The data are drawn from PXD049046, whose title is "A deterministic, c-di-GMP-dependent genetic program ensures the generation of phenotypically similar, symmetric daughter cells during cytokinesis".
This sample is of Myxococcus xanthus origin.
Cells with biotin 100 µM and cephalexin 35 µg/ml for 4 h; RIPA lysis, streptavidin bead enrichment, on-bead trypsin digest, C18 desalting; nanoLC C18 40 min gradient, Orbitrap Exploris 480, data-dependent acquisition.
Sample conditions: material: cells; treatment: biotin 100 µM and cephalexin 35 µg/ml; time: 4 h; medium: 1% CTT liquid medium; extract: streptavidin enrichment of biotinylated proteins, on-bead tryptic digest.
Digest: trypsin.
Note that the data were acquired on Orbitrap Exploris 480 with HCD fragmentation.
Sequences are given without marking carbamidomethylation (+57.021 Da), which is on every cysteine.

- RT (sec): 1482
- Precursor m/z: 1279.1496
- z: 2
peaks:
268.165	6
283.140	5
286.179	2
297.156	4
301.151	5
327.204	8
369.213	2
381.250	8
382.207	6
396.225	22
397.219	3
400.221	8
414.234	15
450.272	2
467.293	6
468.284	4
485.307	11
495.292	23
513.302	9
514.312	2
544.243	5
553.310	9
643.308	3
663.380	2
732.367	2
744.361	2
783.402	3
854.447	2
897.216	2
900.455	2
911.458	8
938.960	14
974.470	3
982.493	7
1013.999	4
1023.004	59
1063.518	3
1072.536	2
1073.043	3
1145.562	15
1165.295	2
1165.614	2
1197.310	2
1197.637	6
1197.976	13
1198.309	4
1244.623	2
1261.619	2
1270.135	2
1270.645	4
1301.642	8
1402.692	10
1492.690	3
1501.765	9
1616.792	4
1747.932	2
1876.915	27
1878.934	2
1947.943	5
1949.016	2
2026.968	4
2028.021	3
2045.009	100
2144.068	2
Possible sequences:
  VLNSVPAPYDVTGVYAGATEPTHAK | 99%
Modifications: none | Calculated monoisotopic mass: 2556.2860 Da | Mass error: -0.5 ppm | Explained intensity: 81% | Taxon: Myxococcus xanthus | Measured neutral mass: 2556.285 Da | Order taken from the database: V1-N3, P8-Y9, T19-E20, P21-K25
Ion assignments: 268.165 is int VPA | 283.140 is int NSV-H2O | 301.151 is int NSV | 327.204 is b3 | 396.225 is b4-H2O | 414.234 is b4 | 485.307 is a5 | 495.292 is b5-H2O | 513.302 is b5 | 544.243 is int PAPYD | 553.310 is y5 | 643.308 is int PAPYDV | 663.380 is b7-H2O | 783.402 is y7 | 854.447 is y8 | 911.458 is y9 | 938.960 is y18 2+ | 974.470 is y19 2+ | 982.493 is y10 | 1013.999 is y20-H2O 2+ | 1023.004 is y20 2+ | 1063.518 is y21-H2O 2+ | 1072.536 is y21 2+ | 1073.043 is y21 2+ iso1 | 1145.562 is y11 | 1244.623 is y12 | 1270.135 is precursor-H2O 2+ | 1270.645 is precursor-NH3 2+ | 1301.642 is y13 | 1402.692 is y14 | 1501.765 is y15 | 1616.792 is y16 | 1876.915 is y18 | 1947.943 is y19 | 2026.968 is y20-H2O | 2045.009 is y20 | 2144.068 is y21